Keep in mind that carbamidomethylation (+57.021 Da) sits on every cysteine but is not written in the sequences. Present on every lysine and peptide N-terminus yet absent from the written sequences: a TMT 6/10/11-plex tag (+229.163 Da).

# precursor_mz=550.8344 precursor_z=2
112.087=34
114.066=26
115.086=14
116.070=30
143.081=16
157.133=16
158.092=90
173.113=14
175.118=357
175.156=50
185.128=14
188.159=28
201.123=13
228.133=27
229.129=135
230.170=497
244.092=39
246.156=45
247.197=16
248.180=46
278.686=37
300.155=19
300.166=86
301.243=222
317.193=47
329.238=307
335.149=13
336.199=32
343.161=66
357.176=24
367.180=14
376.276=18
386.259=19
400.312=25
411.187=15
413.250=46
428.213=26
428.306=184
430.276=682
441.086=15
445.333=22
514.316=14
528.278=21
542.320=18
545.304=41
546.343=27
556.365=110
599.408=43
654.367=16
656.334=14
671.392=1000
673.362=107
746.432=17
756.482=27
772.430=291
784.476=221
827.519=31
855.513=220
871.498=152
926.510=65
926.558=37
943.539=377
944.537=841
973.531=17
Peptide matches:
1. VVQDLAAR (99%)
Modifications: only the fixed ones | Theoretical neutral mass: 1099.6552 Da | Mass error: -0.9 ppm | Explained intensity: 72% | Bonds covered: 7 of 7 | Protein match: Laminin subunit beta-2 (Lamb2, Q61292) | Protein positions: 1201-1208 | Precursor neutral mass: 1099.654 Da
Fragment annotation: 175.12: y1 +R; 246.16: y2 +A; 317.19: y3 +A; 430.28: y4 +L; 545.30: y5 +D; 673.36: y6 +Q; 772.43: y7 +V; 329.24: b1 +V; 428.31: b2 +V; 556.37: b3 +Q; 671.39: b4 +D; 784.48: b5 +L; 855.51: b6 +A; 158.09: y1-NH3; 229.13: y2-NH3; 300.17: y3-NH3; 413.25: y4-NH3; 528.28: y5-NH3; 656.33: y6-NH3; 654.37: b4-NH3; 301.24: a1; 400.31: a2; 756.48: a5; 827.52: a6; 542.32: precursor-NH3++; 115.09: int(AA-CO); 143.08: int(AA); 157.13: int(LA-CO); 185.13: int(LA); 228.13: int(VQ); 244.09: int(QD); 300.16: int(DLA); 343.16: int(VQD); 357.18: int(QDL); 428.21: int(QDLA); 112.09: Imm-R-NH3; 230.17: cleaved tag

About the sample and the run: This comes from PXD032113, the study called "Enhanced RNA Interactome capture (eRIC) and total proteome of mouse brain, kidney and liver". Sampled organism(s): Mus musculus. The sample: strain: C57BL/6J; genotype: wild type. For digestion, trypsin was used. MS/MS acquired on Orbitrap Fusion Lumos.